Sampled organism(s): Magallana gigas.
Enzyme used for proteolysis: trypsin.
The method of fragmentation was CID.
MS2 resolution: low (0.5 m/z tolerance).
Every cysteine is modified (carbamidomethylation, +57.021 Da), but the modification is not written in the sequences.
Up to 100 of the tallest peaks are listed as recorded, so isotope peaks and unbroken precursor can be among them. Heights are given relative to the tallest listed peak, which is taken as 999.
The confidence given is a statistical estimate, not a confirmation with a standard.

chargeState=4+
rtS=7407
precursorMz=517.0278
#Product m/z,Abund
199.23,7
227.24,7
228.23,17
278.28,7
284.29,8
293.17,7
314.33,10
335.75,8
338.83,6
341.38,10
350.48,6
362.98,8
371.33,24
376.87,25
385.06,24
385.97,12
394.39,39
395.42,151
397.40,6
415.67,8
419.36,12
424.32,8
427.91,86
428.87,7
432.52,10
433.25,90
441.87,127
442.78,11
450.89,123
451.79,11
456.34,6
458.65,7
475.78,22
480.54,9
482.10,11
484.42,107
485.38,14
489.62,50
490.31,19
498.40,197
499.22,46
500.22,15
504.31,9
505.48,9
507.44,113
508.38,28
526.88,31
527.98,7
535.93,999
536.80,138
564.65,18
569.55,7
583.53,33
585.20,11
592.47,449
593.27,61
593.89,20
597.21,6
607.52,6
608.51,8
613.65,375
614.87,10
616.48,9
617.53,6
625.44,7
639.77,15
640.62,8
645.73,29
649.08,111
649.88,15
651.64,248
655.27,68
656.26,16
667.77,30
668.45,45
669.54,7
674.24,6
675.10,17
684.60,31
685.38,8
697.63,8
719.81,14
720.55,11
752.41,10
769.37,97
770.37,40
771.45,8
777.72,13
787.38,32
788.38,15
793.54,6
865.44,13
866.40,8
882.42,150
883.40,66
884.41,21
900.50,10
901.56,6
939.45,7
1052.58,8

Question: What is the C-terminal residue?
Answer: Lysine, i.e. K.

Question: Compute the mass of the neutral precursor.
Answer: 2064.082 Da [(m/z − 1.00728) × 4].

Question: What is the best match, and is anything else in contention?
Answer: LNFHDAALLGLLSDHAVMK
Posterior probability: 0.99

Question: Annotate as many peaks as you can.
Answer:
535.93 y_10^2+
592.47 y_11^2+
613.65 y_17^3+
651.64 y_18^3+
498.40 b_9^2+ or y_9-H2O^2+
395.42 y_11^3+
882.42 b_8
441.87 b_8^2+
450.89 y_8^2+ or y_13-H2O^3+
507.44 y_9^2+
649.08 y_12^2+
769.37 b_7
433.25 y_12^3+
394.39 y_7^2+
787.38 y_7
684.60 y_13^2+
788.38 y_7 13C